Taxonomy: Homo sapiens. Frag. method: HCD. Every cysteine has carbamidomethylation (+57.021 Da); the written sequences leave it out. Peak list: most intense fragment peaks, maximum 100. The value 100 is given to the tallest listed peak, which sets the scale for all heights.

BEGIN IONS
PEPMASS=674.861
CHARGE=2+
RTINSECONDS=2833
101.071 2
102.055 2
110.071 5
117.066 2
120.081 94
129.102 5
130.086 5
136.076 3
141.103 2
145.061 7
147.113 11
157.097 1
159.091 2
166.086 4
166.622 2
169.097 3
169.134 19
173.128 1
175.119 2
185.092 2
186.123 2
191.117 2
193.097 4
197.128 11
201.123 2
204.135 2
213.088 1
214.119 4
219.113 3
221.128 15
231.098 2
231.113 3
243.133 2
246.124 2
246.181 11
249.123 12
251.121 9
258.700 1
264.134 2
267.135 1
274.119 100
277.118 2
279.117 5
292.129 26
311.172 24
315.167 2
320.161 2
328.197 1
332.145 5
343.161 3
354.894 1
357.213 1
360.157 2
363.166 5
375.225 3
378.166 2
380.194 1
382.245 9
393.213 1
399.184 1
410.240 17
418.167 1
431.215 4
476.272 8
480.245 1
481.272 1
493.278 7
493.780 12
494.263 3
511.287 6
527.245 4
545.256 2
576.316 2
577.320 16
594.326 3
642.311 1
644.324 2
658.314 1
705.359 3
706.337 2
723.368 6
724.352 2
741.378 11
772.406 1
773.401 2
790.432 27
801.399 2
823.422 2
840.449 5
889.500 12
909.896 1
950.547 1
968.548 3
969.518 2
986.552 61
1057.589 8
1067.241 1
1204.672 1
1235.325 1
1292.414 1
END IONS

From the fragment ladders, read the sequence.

Taking the precursor at m/z 674.861 with its charge of 2+, we get a neutral mass of 1347.707 Da.

y series read C-terminus first; origin at water plus a proton (19.018):
y1 147.113: +128.095 = K
y2 246.181: +99.068 = V
y3 375.225: +129.044 = E
y4 476.272: +101.047 = T
y5 577.320: +101.048 = T
y7 790.432: +213.112 = perhaps G + R, or N + V (order unknown)
y8 889.500: +99.068 = V
y9 986.552: +97.052 = P
y10 1057.589: +71.037 = A
From the last y ion to the whole peptide (MH+): 291.13 = perhaps Q + Y (order unknown)

b ions read from the N-terminal end; the starting point is a proton (1.007):
b 145.061: +144.054 = perhaps G + S (order unknown)
b 292.129: +147.068 = F
b 363.166: +71.037 = A
b 772.406: +409.240 = unidentified residues

These singly charged ions give only part of the sequence: [144.054 Da]FAPV[213.112 Da]TTEVK.

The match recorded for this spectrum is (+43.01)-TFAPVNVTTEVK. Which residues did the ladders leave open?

144.054 Da is (+43.01)-T, whose residues add up to 144.053.
213.112 Da is NV, whose residues add up to 213.111.
Its calculated mass is 1347.703 Da, and the precursor gives 1347.707.

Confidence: 0.99
Fragment ions:
147.113,y1
246.181,y2
375.225,y3
476.272,y4
577.320,y5
790.432,y7
889.500,y8
986.552,y9
493.780,y9++
1057.589,y10
145.061,b1
292.129,b2
363.166,b3
772.406,b7
129.102,y1-H2O
130.086,y1-NH3
357.213,y3-H2O
773.401,y7-NH3
968.548,y9-H2O
969.518,y9-NH3
274.119,b2-H2O
117.066,a1
264.134,a2
141.103,internal AP-CO
169.097,internal AP
169.134,internal PV-CO
173.128,internal VT-CO
186.123,internal VN-CO
191.117,internal FA-CO
197.128,internal PV
201.123,internal VT
213.088,internal TE-H2O
214.119,internal VN
219.113,internal FA
231.098,internal TE
311.172,internal PVN
315.167,internal NVT
332.145,internal TTE
410.240,internal PVNV
431.215,internal VTTE
511.287,internal PVNVT
102.055,imm E
120.081,imm F